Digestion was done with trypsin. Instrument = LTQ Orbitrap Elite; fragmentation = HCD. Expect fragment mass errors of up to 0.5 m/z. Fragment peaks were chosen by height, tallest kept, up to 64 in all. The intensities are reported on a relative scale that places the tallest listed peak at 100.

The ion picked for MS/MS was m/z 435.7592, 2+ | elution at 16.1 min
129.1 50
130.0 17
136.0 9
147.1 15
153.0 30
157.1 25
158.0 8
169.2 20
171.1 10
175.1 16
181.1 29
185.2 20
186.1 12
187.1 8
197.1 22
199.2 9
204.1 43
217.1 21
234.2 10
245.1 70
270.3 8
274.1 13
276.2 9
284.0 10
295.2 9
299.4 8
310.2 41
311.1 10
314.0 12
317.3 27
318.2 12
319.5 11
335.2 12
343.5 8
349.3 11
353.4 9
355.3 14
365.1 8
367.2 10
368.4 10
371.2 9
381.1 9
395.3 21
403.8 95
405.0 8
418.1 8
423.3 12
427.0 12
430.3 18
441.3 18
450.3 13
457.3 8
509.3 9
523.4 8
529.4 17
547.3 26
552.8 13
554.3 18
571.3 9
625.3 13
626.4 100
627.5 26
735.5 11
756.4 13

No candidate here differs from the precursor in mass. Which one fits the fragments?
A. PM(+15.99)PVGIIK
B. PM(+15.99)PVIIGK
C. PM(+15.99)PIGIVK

B fits best.

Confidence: confident
Explained peaks: {"129.1": "y1-H2O", "147.1": "y1", "204.1": "y2", "217.1": "a2", "245.1": "b2", "317.3": "y3", "427.0": "prec-H2O++", "430.3": "y4", "441.3": "b4", "529.4": "y5", "554.3": "b5", "626.4": "y6", "627.5": "y6 isotope", "756.4": "y7-NH3"}